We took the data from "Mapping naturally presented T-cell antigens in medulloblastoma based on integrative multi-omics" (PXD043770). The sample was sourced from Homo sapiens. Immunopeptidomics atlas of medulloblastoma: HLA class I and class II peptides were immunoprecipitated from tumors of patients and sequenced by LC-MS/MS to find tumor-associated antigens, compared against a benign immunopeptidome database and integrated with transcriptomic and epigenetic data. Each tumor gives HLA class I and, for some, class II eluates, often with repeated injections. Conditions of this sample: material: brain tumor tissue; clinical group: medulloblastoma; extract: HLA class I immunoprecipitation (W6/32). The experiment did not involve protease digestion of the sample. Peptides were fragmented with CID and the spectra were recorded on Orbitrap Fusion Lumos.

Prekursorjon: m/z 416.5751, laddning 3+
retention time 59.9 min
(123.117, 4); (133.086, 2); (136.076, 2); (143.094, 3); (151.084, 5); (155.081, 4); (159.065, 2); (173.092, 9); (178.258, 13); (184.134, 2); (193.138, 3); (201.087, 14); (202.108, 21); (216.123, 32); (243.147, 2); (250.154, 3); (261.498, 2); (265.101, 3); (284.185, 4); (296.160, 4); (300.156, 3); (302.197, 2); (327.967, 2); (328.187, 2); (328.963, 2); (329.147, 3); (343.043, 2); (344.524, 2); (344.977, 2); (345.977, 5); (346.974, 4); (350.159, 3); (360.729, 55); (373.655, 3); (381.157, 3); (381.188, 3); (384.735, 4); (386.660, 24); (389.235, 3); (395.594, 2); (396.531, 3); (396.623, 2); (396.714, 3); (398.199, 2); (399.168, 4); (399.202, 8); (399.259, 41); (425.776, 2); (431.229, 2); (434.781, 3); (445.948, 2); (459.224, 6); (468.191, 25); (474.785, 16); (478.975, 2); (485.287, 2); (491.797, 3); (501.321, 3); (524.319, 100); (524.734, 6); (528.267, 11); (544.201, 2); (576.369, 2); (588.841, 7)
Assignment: AEVLDLRRLY
Est. probability: 0.90
Runners-up: none in contention
Molecular formula: C56H94N16O16; Calculated mass: 1246.7034 Da; Mass error: +0.1 ppm; Matched intensity: 42%; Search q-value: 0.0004; Protein match: DNA-directed RNA polymerase I subunit RPA1 (POLR1A, O95602); Location: 1592-1601; Observed mass: 1246.703 Da
Peaks accounted for:
136.076 imm Y
173.092 a2
201.087 b2
300.156 b3
328.187 internal-VLD
360.729 y5^2
474.785 y7^2
524.319 y8^2
528.267 b5
588.841 y9^2